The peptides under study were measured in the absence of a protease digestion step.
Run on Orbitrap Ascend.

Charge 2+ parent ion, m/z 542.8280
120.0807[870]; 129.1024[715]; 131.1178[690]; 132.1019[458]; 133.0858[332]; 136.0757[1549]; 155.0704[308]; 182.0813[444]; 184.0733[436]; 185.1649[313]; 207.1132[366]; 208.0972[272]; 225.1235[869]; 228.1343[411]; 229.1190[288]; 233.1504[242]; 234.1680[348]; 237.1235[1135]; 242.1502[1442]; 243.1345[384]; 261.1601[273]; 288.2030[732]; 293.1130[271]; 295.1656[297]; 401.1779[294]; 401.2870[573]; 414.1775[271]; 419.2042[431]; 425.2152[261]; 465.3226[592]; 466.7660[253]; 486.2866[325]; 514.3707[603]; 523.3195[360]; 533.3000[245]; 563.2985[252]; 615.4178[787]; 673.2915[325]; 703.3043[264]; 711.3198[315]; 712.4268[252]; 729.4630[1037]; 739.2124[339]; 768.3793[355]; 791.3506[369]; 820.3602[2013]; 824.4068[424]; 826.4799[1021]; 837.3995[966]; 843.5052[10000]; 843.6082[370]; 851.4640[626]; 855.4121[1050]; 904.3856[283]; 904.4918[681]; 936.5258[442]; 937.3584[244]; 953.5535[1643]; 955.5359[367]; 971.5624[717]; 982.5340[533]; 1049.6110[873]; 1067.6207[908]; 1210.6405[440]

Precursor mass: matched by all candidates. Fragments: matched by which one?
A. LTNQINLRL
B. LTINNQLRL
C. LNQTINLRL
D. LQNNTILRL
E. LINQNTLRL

Selected: D, LQNNTILRL. The counts of b and y ions that match are 6 for A, 6 for B, 8 for C, 11 for D and 6 for E.

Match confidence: almost certain
Assignments:
| m/z | ion |
|---|---|
| 132.1019 | y1 |
| 225.1235 | b2-NH3 |
| 242.1502 | b2 |
| 288.2030 | y2 |
| 401.2870 | y3 |
| 486.2866 | y8++ |
| 514.3707 | y4 |
| 615.4178 | y5 |
| 729.4630 | y6 |
| 826.4799 | y7-NH3 |
| 843.5052 | y7 |
| 936.5258 | b8-NH3 |
| 953.5535 | b8 |
| 971.5624 | y8 |